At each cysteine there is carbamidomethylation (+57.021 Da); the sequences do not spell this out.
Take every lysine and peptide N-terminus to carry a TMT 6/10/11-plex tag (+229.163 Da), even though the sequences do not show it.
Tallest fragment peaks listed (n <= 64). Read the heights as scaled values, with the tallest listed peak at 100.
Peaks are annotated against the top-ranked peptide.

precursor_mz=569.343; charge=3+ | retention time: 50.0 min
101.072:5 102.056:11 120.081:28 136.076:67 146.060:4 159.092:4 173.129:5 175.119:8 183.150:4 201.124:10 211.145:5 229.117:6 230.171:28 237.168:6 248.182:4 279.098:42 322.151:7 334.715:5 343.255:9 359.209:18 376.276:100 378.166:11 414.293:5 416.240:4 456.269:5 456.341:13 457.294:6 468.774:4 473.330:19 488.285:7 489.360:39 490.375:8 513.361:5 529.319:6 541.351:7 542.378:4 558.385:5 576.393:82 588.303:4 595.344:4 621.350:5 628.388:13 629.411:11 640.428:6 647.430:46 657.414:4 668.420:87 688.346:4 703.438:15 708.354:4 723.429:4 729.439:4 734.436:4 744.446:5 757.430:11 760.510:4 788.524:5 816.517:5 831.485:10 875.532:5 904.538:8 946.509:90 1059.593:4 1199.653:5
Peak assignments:
* 376.276 = y1
* 489.360 = y2
* 576.393 = y3
* 647.430 = y4
* 760.510 = y5
* 875.532 = y6
* 359.209 = b1
* 456.269 = b2
* 668.420 = b4
* 831.485 = b5
* 946.509 = b6
* 1059.593 = b7
* 558.385 = y3-H2O
* 629.411 = y4-H2O
* 1199.653 = b9-H2O
* 541.351 = a3
* 640.428 = a4
* 173.129 = int SL-CO
* 183.150 = int PL-CO
* 201.124 = int SL
* 211.145 = int PL
* 229.117 = int DL
* 279.098 = int YD
* 378.166 = int VYD
* 588.303 = int PLVYD
* 102.056 = immonium E
* 136.076 = immonium Y
* 230.171 = cleaved tag
Top hit: EPLVYDLASLK
Estimated confidence: 0.99
Elemental formula: C74[13C]8H134N14[15N]2O22
Bond coverage: 9 of 10
Source protein: Ring finger protein 25 (Rnf25, A0ABK0LA20)
Protein's organism: Rattus norvegicus

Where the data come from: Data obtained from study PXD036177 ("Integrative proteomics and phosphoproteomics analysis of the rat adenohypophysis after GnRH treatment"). Sampled organism(s): Rattus norvegicus. The proteins were cleaved with trypsin. Which instrument and fragmentation? Q Exactive HF and HCD.